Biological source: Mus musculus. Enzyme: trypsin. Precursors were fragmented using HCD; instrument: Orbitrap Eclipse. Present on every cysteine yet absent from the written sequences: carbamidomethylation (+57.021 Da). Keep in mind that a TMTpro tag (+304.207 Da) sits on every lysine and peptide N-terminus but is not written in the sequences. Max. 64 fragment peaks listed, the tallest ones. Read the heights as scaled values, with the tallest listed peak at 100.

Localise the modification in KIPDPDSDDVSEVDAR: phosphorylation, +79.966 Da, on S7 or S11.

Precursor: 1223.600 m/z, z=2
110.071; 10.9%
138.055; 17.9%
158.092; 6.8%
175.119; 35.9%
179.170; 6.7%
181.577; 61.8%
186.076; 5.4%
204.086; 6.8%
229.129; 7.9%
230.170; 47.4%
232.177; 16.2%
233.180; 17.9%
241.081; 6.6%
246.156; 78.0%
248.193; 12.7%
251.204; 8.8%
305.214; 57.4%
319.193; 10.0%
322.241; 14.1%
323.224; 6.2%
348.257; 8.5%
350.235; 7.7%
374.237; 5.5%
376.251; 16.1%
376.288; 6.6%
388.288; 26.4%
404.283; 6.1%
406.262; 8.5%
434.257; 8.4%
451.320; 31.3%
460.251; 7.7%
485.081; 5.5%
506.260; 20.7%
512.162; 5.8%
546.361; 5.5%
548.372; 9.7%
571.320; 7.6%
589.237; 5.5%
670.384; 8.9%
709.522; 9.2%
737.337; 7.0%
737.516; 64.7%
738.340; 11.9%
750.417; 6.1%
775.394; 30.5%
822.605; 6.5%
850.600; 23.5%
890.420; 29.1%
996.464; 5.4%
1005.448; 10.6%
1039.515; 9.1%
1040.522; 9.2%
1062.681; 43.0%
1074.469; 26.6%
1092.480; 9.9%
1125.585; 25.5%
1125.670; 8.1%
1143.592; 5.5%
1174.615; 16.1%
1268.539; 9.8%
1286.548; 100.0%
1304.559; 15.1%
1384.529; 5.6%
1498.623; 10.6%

y(7)+ at 775.394, y(8)+ at 890.420 and y(9)+ at 1005.448 can be explained by S7 but not by S11. Site assignment: S7 (KIPDPDS(+79.97)DDVSEVDAR).

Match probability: 99%
Identified fragments: y(1)-NH3+ at 158.092, y(1)+ at 175.119, y(2)-NH3+ at 229.129, y(2)+ at 246.156, whole tag at 305.214, y(4)+ at 460.251, a(1)+ at 709.522, b(1)+ at 737.516, y(7)+ at 775.394, a(2)+ at 822.605, b(2)+ at 850.600, y(8)+ at 890.420, y(9)+ at 1005.448, b(4)+ at 1062.681, y(10)-H3PO4+ at 1074.469, precursor-H3PO4++ at 1174.615, y(12)-H3PO4+ at 1286.548, y(12)+ at 1384.529, y(14)-H3PO4+ at 1498.623